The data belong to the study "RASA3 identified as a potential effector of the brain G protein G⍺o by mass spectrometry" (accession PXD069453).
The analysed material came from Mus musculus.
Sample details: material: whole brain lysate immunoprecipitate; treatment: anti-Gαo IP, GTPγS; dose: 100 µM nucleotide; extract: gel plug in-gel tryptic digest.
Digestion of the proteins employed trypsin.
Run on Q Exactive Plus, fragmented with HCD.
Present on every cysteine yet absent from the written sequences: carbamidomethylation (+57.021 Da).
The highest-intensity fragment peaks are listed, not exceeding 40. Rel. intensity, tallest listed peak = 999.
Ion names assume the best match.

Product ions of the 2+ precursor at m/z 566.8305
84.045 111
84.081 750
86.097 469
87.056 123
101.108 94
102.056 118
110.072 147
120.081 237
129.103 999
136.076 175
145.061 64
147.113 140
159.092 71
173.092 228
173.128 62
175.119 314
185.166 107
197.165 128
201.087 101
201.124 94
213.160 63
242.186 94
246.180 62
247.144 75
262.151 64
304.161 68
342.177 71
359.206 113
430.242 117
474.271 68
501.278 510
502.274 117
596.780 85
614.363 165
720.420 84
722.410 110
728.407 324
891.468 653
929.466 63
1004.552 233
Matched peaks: 175.119 y1+, 262.151 y2+, 359.206 y3+, 430.242 y4+, 501.278 y5+, 614.363 y6+, 728.407 y7+, 891.468 y8+, 1004.552 y9+, 242.186 b2+, 342.177 y3-NH3+, 101.108 a1+, 84.081 Imm-K-NH3, 86.097 Imm-L/I, 87.056 Imm-N, 136.076 Imm-Y
Leading candidate: KLYNIAAPSR
Confidence: fairly high, 90%
Calculated mass: 1131.6400 Da
Precursor mass error: +5.6 ppm
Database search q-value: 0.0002
Source protein: Lysophosphatidylserine lipase ABHD12 (Abhd12, Q99LR1)
Taxon: Mus musculus
Order not fixed by the main ion series: none